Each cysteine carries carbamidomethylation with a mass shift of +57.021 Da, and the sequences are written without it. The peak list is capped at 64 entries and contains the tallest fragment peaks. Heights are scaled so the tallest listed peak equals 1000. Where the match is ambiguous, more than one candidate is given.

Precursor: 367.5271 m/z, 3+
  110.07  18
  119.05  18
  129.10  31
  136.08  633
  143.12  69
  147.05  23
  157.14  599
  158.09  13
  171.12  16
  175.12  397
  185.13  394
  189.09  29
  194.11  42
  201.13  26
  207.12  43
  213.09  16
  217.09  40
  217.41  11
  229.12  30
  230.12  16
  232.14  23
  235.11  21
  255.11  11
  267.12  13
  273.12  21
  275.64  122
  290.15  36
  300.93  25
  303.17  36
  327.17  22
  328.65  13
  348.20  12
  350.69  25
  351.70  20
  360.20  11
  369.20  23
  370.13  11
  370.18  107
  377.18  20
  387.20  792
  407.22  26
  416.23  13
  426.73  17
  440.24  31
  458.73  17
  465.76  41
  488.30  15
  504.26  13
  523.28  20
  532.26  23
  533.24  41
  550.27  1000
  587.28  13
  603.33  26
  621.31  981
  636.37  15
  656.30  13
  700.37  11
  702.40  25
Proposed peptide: ALSELM(+15.99)AHGR
Estimated confidence: 99%
Formula: C45H77N15O15S
Monoisotopic mass: 1099.5444 Da
Precursor error: +13.6 ppm
Intensity explained: 26%
Residues whose order the peaks leave open: A1-L2, S3-E4, A7-H8
Assignments:
  110.07  18 [imm H]
  119.05  18 [?]
  129.10  31 [?]
  136.08  633 [?]
  143.12  69 [?]
  147.05  23 [?]
  157.14  599 [a2]
  158.09  13 [y1-NH3]
  171.12  16 [?]
  175.12  397 [y1]
  185.13  394 [b2]
  189.09  29 [?]
  194.11  42 [?]
  201.13  26 [?]
  207.12  43 [?]
  213.09  16 [?]
  217.09  40 [?]
  217.41  11 [?]
  229.12  30 [?]
  230.12  16 [?]
  232.14  23 [y2]
  235.11  21 [?]
  255.11  11 [?]
  267.12  13 [?]
  273.12  21 [?]
  275.64  122 [?]
  290.15  36 [?]
  300.93  25 [?]
  303.17  36 [?]
  327.17  22 [?]
  328.65  13 [?]
  348.20  12 [?]
  350.69  25 [y6++]
  351.70  20 [?]
  360.20  11 [?]
  369.20  23 [?]
  370.13  11 [?]
  370.18  107 [?]
  377.18  20 [?]
  387.20  792 [?]
  407.22  26 [?]
  416.23  13 [?]
  426.73  17 [y8-CH4SO++]
  440.24  31 [y4]
  458.73  17 [y8++]
  465.76  41 [?]
  488.30  15 [?]
  504.26  13 [?]
  523.28  20 [y5-CH4SO]
  532.26  23 [?]
  533.24  41 [?]
  550.27  1000 [?]
  587.28  13 [y5]
  603.33  26 [?]
  621.31  981 [?]
  636.37  15 [y6-CH4SO]
  656.30  13 [?]
  700.37  11 [y6]
  702.40  25 [?]
Further peaks fit a co-eluting peptide: GLVEVDKQGR (3+), giving 171.12 -> b2, 360.20 -> y3, 488.30 -> y4, 603.33 -> y5, 702.40 -> y6

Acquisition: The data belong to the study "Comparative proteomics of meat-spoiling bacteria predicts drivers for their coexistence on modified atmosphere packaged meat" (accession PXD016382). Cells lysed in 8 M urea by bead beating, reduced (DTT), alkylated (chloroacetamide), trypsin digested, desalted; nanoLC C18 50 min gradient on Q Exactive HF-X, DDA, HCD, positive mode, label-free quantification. Experimental condition: material: bacterial cells; medium: meat simulation medium; time: exponential growth phase. The proteins had been digested by trypsin. Mass spectrometer Q Exactive HF-X, fragmentation HCD.